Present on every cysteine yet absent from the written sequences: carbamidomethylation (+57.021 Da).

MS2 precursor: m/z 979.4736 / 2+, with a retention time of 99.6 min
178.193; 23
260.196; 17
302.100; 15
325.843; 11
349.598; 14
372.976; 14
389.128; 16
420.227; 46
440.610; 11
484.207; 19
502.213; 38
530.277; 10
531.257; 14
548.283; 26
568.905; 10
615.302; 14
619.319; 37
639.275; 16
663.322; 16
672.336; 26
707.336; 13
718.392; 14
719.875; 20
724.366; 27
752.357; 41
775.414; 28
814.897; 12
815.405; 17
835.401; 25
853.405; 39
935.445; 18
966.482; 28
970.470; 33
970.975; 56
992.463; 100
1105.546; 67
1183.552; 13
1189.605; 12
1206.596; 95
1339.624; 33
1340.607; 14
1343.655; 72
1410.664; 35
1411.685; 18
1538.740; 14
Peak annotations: y2+ 260.196, y3+ 420.227, y4+ 548.283, y5+ 619.319, y6+ 718.392, y7+ 775.414, y8+ 935.445, y9+ 992.463, y10+ 1105.546, y11+ 1206.596, y12+ 1343.655, y12++ 672.336, y15++ 814.897, b5+ 502.213, b6+ 615.302, b7+ 752.357, b8+ 853.405, b9+ 966.482, b11+ 1183.552, b13+ 1339.624, b14+ 1410.664, b15+ 1538.740, y4-H2O+ 530.277, y4-NH3+ 531.257, y12-H2O++ 663.322, y13-H2O++ 719.875, b5-H2O+ 484.207, b8-H2O+ 835.401, a7+ 724.366, parent-H2O++ 970.470, parent-NH3++ 970.975, int. EGD 302.100, int. SEGD 389.128, y15++ isotope 815.405
Candidate peptides: {"LSEGDIHTLGCGVAQCLK": "99%"}
Chemical formula: C81H136N24O28S2 | Theoretical neutral mass: 1956.9397 Da | Precursor error: -3.6 ppm | Matched intensity: 87% | Bond coverage: 13 of 17

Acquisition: The sample derives from Homo sapiens. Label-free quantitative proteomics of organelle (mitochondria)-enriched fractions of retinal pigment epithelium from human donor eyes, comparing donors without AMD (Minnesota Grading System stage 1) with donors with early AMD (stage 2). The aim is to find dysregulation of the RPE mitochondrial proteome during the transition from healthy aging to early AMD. Sample conditions: material: retinal pigment epithelium, organelle-enriched fraction; clinical group: no AMD (Minnesota Grading System stage 1). The peptides result from digestion with trypsin. The mass spectrometer was Orbitrap Fusion Lumos.